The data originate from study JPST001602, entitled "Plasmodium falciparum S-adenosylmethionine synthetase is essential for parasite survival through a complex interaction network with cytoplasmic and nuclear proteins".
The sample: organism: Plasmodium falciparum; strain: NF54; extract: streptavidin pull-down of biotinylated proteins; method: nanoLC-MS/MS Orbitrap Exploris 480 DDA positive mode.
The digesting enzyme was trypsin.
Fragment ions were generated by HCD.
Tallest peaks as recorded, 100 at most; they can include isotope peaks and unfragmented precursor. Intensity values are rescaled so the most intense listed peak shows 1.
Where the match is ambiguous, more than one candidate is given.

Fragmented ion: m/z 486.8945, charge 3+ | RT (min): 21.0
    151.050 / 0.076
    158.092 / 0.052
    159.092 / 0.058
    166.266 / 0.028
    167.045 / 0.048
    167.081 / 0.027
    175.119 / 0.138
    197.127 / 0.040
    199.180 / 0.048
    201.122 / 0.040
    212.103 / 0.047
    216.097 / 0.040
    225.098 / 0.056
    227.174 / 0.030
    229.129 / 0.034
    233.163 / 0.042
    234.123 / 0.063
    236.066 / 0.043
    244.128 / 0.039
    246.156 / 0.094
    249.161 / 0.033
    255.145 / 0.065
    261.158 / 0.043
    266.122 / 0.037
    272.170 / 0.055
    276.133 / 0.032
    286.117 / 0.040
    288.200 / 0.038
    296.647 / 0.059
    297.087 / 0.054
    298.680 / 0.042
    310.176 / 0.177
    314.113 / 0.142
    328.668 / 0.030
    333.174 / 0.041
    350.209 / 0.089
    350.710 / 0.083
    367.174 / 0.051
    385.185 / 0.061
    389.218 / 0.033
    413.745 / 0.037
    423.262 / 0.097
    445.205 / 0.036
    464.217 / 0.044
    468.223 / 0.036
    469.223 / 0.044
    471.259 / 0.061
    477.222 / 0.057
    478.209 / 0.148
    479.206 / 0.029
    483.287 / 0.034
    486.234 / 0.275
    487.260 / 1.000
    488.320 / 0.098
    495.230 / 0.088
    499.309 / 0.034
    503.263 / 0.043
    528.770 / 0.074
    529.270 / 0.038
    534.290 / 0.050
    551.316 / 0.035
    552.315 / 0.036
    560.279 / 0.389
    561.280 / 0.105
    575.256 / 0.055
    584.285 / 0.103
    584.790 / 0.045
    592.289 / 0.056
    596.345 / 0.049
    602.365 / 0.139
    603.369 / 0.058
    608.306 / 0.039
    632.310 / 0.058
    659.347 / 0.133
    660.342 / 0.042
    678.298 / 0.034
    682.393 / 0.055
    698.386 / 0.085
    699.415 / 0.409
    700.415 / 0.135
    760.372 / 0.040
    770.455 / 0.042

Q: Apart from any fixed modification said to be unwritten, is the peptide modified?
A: Yes. The peptide carries the following: carbamidomethylation on C2.

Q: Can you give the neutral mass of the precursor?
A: 1457.662 Da = 3 × (m/z − 1.00728).

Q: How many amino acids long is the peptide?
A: Residue count: 11.

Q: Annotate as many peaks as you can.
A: 310.18 = y2 +YK, 423.26 = y3 +I, 551.32 = y4 +Q, 698.39 = y5 +F, 413.75 = y6++ +K, 471.26 = y7++ +D, 528.77 = y8++ +D, 575.26 = b9++, 534.29 = y4-NH3, 584.29 = y9-NH3++, 529.27 = y8++ isotope, 584.79 = y9-NH3++ isotope

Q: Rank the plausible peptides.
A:
  NC[Carbamidomethyl]QDDKFQIYK 0.99
Another precursor seems to contribute: QTHQPPAPNSLIR (3+, m/z 486.93): 175.12 = y1, 367.17 = b3, 488.32 = y4, 495.23 = b4, 602.37 = y5, 699.42 = y6, 760.37 = b7, 770.46 = y7